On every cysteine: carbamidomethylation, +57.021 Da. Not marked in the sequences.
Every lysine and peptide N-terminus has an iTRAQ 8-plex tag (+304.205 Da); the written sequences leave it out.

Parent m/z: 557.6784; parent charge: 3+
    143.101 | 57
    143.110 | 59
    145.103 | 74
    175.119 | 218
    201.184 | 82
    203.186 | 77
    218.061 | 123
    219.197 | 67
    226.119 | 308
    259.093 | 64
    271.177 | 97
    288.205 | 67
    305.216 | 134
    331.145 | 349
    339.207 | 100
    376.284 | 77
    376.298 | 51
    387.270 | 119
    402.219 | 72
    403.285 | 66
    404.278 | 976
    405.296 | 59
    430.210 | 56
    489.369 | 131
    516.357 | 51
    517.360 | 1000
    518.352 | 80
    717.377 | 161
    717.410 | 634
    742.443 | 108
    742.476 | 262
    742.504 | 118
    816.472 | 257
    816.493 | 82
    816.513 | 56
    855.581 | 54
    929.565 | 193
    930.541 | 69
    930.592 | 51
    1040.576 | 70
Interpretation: VLPQLVCGLVLR, very strong
PTMs: only the fixed ones | Formula: C69[13C]7H135N20[15N]O18S | Monoisotopic mass: 1670.0220 Da | Backbone bonds with an ion: 8 of 11 | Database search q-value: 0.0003 | Measured neutral mass: 1670.013 Da | Order not shown by the fragments: P3-Q4, C7-L9
Fragment assignments: 175.119 y1, 288.205 y2, 387.270 y3, 717.410 y6, 816.472 y7, 929.565 y8, 404.278 b1, 517.360 b2, 742.476 b4, 271.177 y2-17, 1040.576 y9-17, 376.284 a1, 489.369 a2, 218.061 internal CG, 226.119 internal PQ, 331.145 internal CGL, 430.210 internal LVCG

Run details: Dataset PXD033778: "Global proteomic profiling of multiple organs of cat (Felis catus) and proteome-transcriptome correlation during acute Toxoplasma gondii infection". In terms of species, the sample is from Felis catus. Protease for the digest: trypsin. MS instrument: TripleTOF 5600.